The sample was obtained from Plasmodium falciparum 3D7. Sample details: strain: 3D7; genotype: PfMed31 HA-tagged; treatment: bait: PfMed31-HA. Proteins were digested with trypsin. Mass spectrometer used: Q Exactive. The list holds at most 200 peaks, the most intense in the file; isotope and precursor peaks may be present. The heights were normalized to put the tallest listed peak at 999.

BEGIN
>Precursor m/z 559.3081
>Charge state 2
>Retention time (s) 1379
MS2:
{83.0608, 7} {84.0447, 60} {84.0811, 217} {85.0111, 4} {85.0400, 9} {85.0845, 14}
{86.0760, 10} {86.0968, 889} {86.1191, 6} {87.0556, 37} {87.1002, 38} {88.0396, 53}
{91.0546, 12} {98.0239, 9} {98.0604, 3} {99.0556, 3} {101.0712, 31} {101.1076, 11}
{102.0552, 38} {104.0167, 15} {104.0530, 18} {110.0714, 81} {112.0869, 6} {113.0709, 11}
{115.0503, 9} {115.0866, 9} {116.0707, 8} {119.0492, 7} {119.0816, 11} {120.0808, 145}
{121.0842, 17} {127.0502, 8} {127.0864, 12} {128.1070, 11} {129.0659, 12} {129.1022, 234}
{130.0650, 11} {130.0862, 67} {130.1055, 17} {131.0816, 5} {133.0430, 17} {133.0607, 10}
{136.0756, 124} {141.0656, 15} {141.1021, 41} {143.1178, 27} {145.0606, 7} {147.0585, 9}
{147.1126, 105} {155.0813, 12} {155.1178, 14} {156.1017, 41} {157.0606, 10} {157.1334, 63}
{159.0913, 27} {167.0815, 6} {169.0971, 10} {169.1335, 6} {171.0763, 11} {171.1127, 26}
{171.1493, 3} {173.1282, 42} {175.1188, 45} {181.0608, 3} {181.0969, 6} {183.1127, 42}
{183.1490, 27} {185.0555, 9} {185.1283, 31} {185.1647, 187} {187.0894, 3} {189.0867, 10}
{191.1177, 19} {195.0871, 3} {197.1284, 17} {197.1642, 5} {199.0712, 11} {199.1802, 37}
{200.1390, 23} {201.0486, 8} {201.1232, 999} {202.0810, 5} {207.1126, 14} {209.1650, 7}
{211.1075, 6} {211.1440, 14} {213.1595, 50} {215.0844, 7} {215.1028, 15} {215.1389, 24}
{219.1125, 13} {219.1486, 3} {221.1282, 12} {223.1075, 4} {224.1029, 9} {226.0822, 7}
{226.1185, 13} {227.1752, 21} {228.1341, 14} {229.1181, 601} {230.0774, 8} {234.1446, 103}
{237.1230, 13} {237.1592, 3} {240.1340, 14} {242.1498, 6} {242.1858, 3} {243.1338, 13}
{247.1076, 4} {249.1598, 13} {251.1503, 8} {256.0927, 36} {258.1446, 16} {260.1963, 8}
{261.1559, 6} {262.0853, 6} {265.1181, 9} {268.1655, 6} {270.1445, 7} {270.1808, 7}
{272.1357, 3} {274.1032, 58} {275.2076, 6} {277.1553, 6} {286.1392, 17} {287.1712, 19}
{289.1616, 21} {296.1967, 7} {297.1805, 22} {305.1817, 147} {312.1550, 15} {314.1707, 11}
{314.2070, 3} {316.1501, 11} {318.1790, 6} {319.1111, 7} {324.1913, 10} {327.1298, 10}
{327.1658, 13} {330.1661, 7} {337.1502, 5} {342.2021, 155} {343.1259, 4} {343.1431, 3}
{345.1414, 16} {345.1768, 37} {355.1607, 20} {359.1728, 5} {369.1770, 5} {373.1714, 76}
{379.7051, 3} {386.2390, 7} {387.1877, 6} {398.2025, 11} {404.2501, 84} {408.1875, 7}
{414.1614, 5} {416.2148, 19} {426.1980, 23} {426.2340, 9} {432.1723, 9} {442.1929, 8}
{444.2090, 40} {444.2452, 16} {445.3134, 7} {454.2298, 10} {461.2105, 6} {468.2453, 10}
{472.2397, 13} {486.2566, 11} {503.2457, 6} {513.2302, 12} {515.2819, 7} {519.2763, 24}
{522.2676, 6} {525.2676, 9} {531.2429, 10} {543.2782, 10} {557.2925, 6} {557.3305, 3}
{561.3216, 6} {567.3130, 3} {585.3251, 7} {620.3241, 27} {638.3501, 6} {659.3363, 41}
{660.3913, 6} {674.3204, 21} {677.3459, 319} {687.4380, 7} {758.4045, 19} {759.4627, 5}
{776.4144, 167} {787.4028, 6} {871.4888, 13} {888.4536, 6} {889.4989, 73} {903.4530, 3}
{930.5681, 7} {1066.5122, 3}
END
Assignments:
147.1126 → y1
234.1446 → y2
305.1817 → y3
404.2501 → y4
519.2763 → y5
620.3241 → y6
677.3459 → y7
776.4144 → y8
889.4989 → y9
229.1181 → b2
342.2021 → b3
129.1022 → y1-H2O
130.0862 → y1-NH3
287.1712 → y3-H2O
386.2390 → y4-H2O
659.3363 → y7-H2O
758.4045 → y8-H2O
379.7051 → y8-H2O 2+
871.4888 → y9-H2O
211.1075 → b2-H2O
324.1913 → b3-H2O
88.0396 → a1
201.1232 → a2
314.2070 → a3
143.1178 → int. VA-CO
171.1127 → int. VA
185.1647 → int. LV-CO
199.1802 → int. IL-CO
213.1595 → int. LV
215.1028 → int. DV
227.1752 → int. IL
240.1340 → int. VGT-H2O
256.0927 → int. GTD-H2O
258.1446 → int. VGT
270.1808 → int. LVG
274.1032 → int. GTD
286.1392 → int. DVA
316.1501 → int. TDV
373.1714 → int. VGTD
387.1877 → int. TDVA
84.0811 → immonium K-NH3
86.0968 → immonium L/I
101.1076 → immonium K
85.0845 → immonium K-NH3 isotope
87.1002 → immonium L/I isotope
130.1055 → y1-H2O isotope
Candidate: DILVGTDVASK [very high]
Precursor error: -0.9 ppm | Bonds covered: 9 of 10 | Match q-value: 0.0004 | Organism: Plasmodium falciparum